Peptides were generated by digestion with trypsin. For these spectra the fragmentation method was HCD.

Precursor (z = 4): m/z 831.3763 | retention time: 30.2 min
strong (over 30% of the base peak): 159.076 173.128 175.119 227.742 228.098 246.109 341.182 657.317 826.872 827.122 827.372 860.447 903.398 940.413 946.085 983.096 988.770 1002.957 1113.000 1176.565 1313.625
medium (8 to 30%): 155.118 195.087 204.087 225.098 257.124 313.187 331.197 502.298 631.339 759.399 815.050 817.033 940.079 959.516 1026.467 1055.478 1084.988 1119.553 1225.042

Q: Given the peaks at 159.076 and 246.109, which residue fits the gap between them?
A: The spacing comes out at 87.033. That corresponds to serine (S), residue mass 87.032.

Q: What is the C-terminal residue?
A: Residue: arginine (R).

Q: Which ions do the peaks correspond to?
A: 175.12 -> y1 +R, 502.30 -> y4 +EVV, 631.34 -> y5 +E, 759.40 -> y6 +Q, 860.45 -> y7 +T, 959.52 -> y8 +V, 1119.55 -> y9 +C[+57.0215], 1176.57 -> y10 +G, 1313.63 -> y11 +H, 657.32 -> y11(2+), 1002.96 -> y17(2+), 1113.00 -> y19(2+) +GY, 1225.04 -> y21(2+) +SH, 817.03 -> y21(3+), 903.40 -> y23(3+) +C[+57.0215]V, 946.09 -> y24(3+) +Q, 988.77 -> y25(3+) +Q, 1026.47 -> y26(3+) +I, 1055.48 -> y27(3+) +S, 159.08 -> b2 +TG, 246.11 -> b3 +S, 228.10 -> b3-H2O, 341.18 -> b4-H2O, 826.87 -> p-H2O(4+), 827.12 -> p-NH3(4+), 195.09 -> internal HG, 225.10 -> internal SH, 257.12 -> internal QQ, 827.37 -> p-NH3(4+)+i

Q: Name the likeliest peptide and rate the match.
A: TGSIQQC[+57.0215]VSHGYAFSQEEHGC[+57.0215]VTQEEVVR
Posterior probability: 0.99

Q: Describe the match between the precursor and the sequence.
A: theoretical_mz=831.3767; error=-0.5 ppm.

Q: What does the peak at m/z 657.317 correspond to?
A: You are looking at y11(2+) at m/z 657.317, which corresponds to the last 11 residues (HGCVTQEEVVR), charge 2+.